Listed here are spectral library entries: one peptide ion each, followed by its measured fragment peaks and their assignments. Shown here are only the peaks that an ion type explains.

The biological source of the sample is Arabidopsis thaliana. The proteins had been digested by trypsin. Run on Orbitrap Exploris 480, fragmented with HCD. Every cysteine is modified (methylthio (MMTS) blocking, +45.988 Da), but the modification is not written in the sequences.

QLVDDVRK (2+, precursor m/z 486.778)
129.10 276 y1-H2O
130.09 95 y1-NH3
147.11 202 y1
214.16 516 a2
215.10 62 VD internal
224.14 305 b2-H2O
225.12 65 b2-NH3
242.15 163 b2
303.21 89 y2
316.67 134 y5++
323.21 53 b3-H2O
324.19 65 b3-NH3
341.22 61 b3
366.21 195 y6++
402.28 824 y3
404.72 59 b7-H2O++
413.73 251 b7++
438.23 72 b4-H2O
477.77 684 parent-H2O++
478.27 648 parent-NH3++
517.31 312 y4
553.26 234 b5-H2O
614.33 75 y5-H2O
632.34 823 y5
713.40 50 y6-H2O
731.41 999 y6
844.49 125 y7
Conf.: 0.99

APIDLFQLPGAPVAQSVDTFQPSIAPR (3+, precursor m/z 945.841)
120.08 116 Imm-F
169.13 117 PV-CO internal
175.12 79 y1
197.13 141 PV internal
226.12 113 QP internal
268.17 181 LPG internal
272.17 215 y2
326.17 78 PID internal
343.21 384 y3
396.22 200 QLPG internal
422.24 109 PGAPV internal
510.30 98 b5
640.38 999 y6
657.36 86 b6
768.44 248 y7
785.42 198 b7
870.51 78 a8
898.51 501 b8
915.51 264 y8
1016.55 238 y9
1123.62 433 b11
1131.58 706 y10
1230.65 260 y11
1317.69 243 y12
1428.72 86 y13-NH3
1445.75 102 y13
Conf.: 0.99

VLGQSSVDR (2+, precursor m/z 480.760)
158.09 13 y1-NH3
171.11 19 LG internal
175.12 142 y1
185.17 527 a2
186.09 28 GQ internal
213.16 158 b2
270.18 23 b3
273.12 27 y2-NH3
290.15 20 y2
299.17 19 LGQ internal
337.17 28 y6-H2O++
389.21 22 y3
431.23 17 y8++
476.25 65 y4
563.28 228 y5
674.31 21 y6-NH3
691.34 70 y6
730.35 31 y7-H2O
731.33 62 y7-NH3
748.36 999 y7
861.44 161 y8
Conf.: 0.99

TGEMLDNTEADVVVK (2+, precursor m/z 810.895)
129.10 94 y1-H2O
130.09 87 y1-NH3
131.08 76 a2
147.11 206 y1
159.08 344 b2
187.07 84 GE internal
246.18 167 y2
260.12 54 a3
261.09 128 EM internal
270.11 57 b3-H2O
288.12 999 b3
318.11 101 GEM internal
343.16 69 LDN internal
345.25 182 y3
391.17 59 a4
401.15 52 b4-H2O
419.16 272 b4
444.32 166 y4
504.25 72 a5
532.25 55 b5
559.35 89 y5
630.38 158 y6
759.43 161 y7
860.47 217 y8
974.52 257 y9
1071.53 62 y10-H2O
1072.52 121 y10-NH3
1089.54 739 y10
1185.60 59 y11-NH3
1202.63 460 y11
1333.67 151 y12
Conf.: 0.99